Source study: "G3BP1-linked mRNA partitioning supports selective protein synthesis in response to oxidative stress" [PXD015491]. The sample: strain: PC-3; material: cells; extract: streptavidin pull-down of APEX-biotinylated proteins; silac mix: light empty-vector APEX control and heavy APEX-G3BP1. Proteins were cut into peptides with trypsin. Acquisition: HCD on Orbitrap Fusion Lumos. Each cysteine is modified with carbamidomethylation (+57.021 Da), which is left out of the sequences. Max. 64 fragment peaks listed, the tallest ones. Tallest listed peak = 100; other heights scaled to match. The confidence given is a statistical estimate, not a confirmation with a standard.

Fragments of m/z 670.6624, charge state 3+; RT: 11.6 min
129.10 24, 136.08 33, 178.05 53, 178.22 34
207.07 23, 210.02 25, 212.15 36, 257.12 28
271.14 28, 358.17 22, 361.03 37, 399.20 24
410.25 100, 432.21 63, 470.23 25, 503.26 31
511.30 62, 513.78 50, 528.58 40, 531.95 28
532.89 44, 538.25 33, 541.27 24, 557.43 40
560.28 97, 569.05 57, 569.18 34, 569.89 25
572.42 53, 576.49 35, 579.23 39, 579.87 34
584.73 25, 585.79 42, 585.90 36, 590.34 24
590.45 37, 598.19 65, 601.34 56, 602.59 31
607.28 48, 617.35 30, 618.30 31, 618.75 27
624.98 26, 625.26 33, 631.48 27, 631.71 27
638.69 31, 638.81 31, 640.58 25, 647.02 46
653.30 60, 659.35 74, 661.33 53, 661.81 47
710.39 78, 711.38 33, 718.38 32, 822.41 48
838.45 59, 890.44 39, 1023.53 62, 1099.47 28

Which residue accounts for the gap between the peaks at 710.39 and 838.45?
A gap of 128.06 fits glutamine (Q), residue mass 128.06.

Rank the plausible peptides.
AAQQAASSSGQGQQAQTPTGK[Label:13C(6)15N(2)] (prob. 0.99)

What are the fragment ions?
y4 (410.25); y7 (710.39); y10 (1023.53); y5 (511.30); y8 (838.45); y2 (212.15); y10-H2O++ (503.26); b3 (271.14); b5 (470.23); b6 (541.27); b4 (399.20); int QAAS (358.17)